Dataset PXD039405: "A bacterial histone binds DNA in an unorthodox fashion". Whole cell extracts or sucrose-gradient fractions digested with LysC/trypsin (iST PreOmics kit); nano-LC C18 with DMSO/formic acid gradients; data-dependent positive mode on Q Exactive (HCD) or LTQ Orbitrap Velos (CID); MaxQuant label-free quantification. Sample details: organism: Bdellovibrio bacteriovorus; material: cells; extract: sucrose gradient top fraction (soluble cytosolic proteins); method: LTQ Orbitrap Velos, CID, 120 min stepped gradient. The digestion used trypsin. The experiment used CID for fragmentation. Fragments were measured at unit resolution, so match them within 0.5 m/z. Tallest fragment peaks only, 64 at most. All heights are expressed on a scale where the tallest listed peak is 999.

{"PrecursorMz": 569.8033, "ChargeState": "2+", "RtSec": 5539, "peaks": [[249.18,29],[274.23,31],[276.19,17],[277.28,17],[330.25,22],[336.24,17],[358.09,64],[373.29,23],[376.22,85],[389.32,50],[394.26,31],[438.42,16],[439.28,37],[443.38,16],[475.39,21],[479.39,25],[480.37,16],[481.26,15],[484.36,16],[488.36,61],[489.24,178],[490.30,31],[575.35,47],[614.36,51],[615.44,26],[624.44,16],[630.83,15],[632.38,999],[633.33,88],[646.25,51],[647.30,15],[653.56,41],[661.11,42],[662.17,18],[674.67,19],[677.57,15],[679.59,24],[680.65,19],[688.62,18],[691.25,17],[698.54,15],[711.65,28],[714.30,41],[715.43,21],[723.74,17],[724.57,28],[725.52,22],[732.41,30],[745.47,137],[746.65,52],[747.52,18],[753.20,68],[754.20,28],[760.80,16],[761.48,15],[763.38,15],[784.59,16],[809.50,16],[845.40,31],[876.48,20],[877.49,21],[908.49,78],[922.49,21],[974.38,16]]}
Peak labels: y7^2+ = 373.29; b3-H2O = 376.22; y3 = 389.32; b3 = 394.26; y4 = 488.36; b4-H2O = 489.24; b4-H2O iso1 = 490.30; y5 = 575.35; y6-H2O = 614.36; y6 = 632.38; b7-H2O = 732.41; y7 = 745.47; y7 iso1 = 746.65; b8-H2O = 845.40; y8 = 908.49
Plausible peptides:
* ETYIGSVLEK (99%)
Mods: none | Formula: C51H83N11O18 | Calculated monoisotopic mass: 1137.5918 Da | Precursor mass error: +0.3 ppm | Backbone bonds with an ion: 6 of 9 | Neutral mass: 1137.592 Da | Residues whose order the peaks leave open: E1-T2, L8-K10